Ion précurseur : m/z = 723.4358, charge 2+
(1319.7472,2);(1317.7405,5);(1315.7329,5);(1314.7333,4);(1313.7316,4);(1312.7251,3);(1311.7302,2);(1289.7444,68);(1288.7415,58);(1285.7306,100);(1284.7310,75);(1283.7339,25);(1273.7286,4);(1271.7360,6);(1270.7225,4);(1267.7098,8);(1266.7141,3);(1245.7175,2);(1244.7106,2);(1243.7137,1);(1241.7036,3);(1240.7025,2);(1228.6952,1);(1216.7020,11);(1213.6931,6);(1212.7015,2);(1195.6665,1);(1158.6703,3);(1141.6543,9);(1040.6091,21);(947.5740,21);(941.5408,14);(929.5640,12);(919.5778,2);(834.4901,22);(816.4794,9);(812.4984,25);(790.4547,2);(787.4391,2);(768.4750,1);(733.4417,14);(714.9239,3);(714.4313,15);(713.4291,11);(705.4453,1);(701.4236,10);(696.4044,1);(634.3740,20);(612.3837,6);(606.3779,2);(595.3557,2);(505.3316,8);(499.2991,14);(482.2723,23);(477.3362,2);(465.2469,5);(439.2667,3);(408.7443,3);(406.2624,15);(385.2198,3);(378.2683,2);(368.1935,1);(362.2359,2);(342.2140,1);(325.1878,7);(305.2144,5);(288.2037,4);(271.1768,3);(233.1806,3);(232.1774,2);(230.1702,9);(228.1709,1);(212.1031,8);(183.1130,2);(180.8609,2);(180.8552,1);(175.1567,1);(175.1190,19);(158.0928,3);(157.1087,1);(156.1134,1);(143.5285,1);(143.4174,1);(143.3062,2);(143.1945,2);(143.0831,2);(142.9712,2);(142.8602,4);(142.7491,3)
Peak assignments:
* 157.1087 = y1-H2O
* 158.0928 = y1-NH3
* 175.1190 = y1
* 271.1768 = y2-NH3
* 288.2037 = y2
* 305.2144 = whole tag
* 325.1878 = internal LPN
* 378.2683 = a1
* 385.2198 = y3-NH3
* 406.2624 = b1
* 477.3362 = a2
* 482.2723 = y4-NH3
* 499.2991 = y4
* 505.3316 = b2
* 595.3557 = y5-NH3
* 606.3779 = a3
* 612.3837 = y5
* 634.3740 = b3
* 696.4044 = y6-NH3
* 705.4453 = a4
* 713.4291 = y6
* 714.4313 = parent-H2O++
* 714.9239 = parent-NH3++
* 733.4417 = b4
* 812.4984 = y7
* 816.4794 = b5-H2O
* 834.4901 = b5
* 919.5778 = a6
* 929.5640 = b6-H2O
* 941.5408 = y8
* 947.5740 = b6
* 1040.6091 = y9
* 1158.6703 = b8
Best match: (+304.21)-TVEVTLPNLR (near certain, 99%)
Mods: a TMTpro tag on the N-terminus; Chemical formula: C58[13C]7H113N15[15N]2O19; Bond coverage: 8 of 9; Taxon: Mus musculus; Observed mass: 1444.857 Da; Termini: one end was not made by the enzyme

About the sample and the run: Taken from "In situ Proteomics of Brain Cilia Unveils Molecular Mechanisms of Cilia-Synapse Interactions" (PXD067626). The sample is from Mus musculus. Cleavage enzyme: trypsin. Method used for fragmentation: HCD.